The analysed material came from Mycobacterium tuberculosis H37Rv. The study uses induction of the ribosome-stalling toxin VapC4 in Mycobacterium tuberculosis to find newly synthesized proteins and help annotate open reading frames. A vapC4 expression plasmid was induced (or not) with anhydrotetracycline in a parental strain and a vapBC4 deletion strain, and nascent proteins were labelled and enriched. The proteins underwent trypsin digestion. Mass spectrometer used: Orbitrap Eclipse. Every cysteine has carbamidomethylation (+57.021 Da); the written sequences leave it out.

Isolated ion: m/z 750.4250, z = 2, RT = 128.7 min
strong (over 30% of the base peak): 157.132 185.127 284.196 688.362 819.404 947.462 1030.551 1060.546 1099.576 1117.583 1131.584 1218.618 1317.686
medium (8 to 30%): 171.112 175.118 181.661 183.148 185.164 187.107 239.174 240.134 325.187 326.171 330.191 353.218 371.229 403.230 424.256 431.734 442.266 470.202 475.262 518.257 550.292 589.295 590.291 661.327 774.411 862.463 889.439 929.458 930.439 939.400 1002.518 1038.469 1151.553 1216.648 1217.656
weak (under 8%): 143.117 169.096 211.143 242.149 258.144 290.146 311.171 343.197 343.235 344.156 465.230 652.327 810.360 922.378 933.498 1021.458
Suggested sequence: VALVSPAPIFGCLR (prob. 0.99)
Monoisotopic mass: 1498.8330 Da
Explained intensity: 27%
Bond coverage: 8 of 13
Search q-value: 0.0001
Protein match: Acyl-CoA dehydrogenase FadE26 (fadE26, I6YCA3)
Protein positions: 249-262
Protein's organism: Mycobacterium tuberculosis
Peak annotations:
a2	143.117
b2	171.112
y1	175.118
b3	284.196
int ALVS	371.229
y7²⁺	431.734
y10-H2O²⁺	550.292
y5	652.327
y7	862.463
y8	933.498
y9	1030.551
y10-H2O	1099.576
y10	1117.583
y11	1216.648
y11 M+1	1217.656